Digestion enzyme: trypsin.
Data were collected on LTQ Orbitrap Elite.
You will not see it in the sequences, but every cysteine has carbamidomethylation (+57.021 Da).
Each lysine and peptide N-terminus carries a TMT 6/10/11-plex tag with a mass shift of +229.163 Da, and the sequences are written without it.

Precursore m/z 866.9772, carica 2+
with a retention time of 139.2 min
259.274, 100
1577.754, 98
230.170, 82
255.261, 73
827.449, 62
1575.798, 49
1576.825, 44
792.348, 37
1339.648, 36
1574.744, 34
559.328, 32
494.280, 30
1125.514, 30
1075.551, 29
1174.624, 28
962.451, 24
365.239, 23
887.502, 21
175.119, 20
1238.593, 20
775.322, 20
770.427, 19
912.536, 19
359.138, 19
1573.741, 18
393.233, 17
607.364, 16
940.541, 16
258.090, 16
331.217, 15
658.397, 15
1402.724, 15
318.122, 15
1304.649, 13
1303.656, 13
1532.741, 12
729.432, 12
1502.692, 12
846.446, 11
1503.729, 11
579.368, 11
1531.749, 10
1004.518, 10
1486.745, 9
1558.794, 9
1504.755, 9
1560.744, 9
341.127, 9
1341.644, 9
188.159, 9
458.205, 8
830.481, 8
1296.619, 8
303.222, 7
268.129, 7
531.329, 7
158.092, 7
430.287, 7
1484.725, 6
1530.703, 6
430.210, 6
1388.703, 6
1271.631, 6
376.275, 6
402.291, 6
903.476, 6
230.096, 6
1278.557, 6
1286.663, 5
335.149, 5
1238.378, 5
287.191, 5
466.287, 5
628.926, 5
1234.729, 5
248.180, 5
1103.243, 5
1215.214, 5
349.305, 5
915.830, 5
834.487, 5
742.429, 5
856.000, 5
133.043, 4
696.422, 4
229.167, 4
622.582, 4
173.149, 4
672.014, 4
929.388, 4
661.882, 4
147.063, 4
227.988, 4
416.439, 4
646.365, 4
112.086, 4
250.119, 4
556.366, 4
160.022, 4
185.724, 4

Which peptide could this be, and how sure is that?
TVEVATGPMSLVSGR, almost certain

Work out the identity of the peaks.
[(230.170, "intact tag"), (559.328, "b3"), (1075.551, "y11"), (1174.624, "y12"), (887.502, "b7"), (175.119, "y1"), (331.217, "b1"), (658.397, "b4"), (1402.724, "y14"), (1304.649, "y13 M+1"), (1303.656, "y13"), (729.432, "b5"), (846.446, "y8"), (1004.518, "y10"), (830.481, "b6"), (303.222, "a1"), (531.329, "y5"), (158.092, "y1-NH3"), (430.287, "b2"), (402.291, "a2"), (903.476, "y9"), (112.086, "Imm-R-NH3")]

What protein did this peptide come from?
VWFA domain-containing protein (MGAL_10B045153, A0A8B6F364), residues 326 to 340.